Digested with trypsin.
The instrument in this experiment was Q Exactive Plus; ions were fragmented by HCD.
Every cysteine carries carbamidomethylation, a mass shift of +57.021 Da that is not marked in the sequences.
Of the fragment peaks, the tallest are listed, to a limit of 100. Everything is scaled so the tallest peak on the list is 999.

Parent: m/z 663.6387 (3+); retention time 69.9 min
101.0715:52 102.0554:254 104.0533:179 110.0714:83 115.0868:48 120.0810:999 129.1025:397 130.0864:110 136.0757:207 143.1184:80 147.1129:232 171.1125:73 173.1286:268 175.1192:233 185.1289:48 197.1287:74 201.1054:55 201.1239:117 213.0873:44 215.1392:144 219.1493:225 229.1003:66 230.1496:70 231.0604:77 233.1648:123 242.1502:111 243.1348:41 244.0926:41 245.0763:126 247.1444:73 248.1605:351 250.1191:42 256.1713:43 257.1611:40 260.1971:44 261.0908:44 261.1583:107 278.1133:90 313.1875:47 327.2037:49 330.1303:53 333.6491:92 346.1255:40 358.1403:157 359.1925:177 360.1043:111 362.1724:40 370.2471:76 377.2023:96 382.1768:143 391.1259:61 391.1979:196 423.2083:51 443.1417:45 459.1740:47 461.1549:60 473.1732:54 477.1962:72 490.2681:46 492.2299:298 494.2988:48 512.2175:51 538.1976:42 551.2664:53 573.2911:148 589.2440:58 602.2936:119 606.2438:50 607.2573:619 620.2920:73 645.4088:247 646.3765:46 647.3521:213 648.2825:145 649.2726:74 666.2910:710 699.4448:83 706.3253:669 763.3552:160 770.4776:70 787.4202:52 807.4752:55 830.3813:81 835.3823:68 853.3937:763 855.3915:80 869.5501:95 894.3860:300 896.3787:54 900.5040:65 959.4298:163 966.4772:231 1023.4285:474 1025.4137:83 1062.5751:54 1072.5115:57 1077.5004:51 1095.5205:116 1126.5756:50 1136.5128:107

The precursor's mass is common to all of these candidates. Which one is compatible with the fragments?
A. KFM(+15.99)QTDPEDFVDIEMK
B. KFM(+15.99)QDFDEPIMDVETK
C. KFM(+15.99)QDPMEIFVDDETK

C, i.e. KFM(+15.99)QDPMEIFVDDETK.

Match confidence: firm, 99%
Marked peaks: 147.1129 = y1 | 248.1605 = y2 | 377.2023 = y3 | 492.2299 = y4 | 607.2573 = y5 | 706.3253 = y6 | 853.3937 = y7 | 966.4772 = y8 | 1095.5205 = y9 | 423.2083 = b3 | 551.2664 = b4 | 666.2910 = b5 | 333.6491 = b5^2 | 382.1768 = b6^2 | 894.3860 = b7 | 1023.4285 = b8 | 512.2175 = b8^2 | 1136.5128 = b9 | 129.1025 = y1-H2O | 130.0864 = y1-NH3 | 230.1496 = y2-H2O | 359.1925 = y3-H2O | 589.2440 = y5-H2O | 835.3823 = y7-H2O | 1077.5004 = y9-H2O | 602.2936 = b5-CH4SO | 648.2825 = b5-H2O | 830.3813 = b7-CH4SO | 959.4298 = b8-CH4SO | 1072.5115 = b9-CH4SO | 201.1054 = int(PM-CO) | 213.0873 = int(DP) | 215.1392 = int(EI-CO) | 219.1493 = int(FV-CO) | 229.1003 = int(PM) | 231.0604 = int(DD) | 233.1648 = int(IF-CO) | 243.1348 = int(EI) | 244.0926 = int(QD) | 245.0763 = int(DE) | 247.1444 = int(FV) | 261.0908 = int(ME) | 261.1583 = int(IF) | 330.1303 = int(VDD) | 346.1255 = int(DET) | 358.1403 = int(PME) | 360.1043 = int(DDE) | 362.1724 = int(FVD) | 391.1259 = int(M(+15.99)QD) | 459.1740 = int(VDDE) | 461.1549 = int(DDET) | 473.1732 = int(DPME) | 477.1962 = int(FVDD) | 538.1976 = int(FM(+15.99)QD) | 101.0715 = Q immonium | 102.0554 = E immonium | 104.0533 = M immonium | 120.0810 = F immonium
Probably co-isolated: AVAALLTIPEAEK, charge 2, m/z 663.39; its peaks: 171.1125 = b2 | 242.1502 = b3 | 313.1875 = b4 | 573.2911 = y5 | 787.4202 = y7 | 900.5040 = y8